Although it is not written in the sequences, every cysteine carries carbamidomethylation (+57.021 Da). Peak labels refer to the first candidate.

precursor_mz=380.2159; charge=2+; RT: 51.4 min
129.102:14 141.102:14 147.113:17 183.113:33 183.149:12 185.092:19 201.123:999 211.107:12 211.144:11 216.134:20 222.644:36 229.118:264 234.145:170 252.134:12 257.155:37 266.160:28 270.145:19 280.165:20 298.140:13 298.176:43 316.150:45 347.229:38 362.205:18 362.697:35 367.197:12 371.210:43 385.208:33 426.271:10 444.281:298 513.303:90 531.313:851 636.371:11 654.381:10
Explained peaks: 147.113 = y1 +K; 234.145 = y2 +S; 347.229 = y3 +I; 444.281 = y4 +P; 222.644 = y4^2; 531.313 = y5 +S; 266.160 = y5^2; 229.118 = b2 +DL; 316.150 = b3 +S; 129.102 = y1-18; 216.134 = y2-18; 426.271 = y4-18; 513.303 = y5-18; 257.155 = y5-18^2; 211.107 = b2-18; 298.140 = b3-18; 201.123 = a2; 371.210 = prec-18^2; 183.149 = internal PI-28; 185.092 = internal SP; 211.144 = internal PI; 280.165 = internal LSP-18; 298.176 = internal LSP; 385.208 = internal SPIS
Best match: DLSPISK, probability 0.99
Mods: none
Formula: C33H58N8O12
Theoretical neutral mass: 758.4174 Da
Mass error: -0.2 ppm
Measured neutral mass: 758.417 Da
Order not shown by the fragments: D1-L2

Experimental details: These are HCD spectra. No biological sample was used; the peptides were synthesised.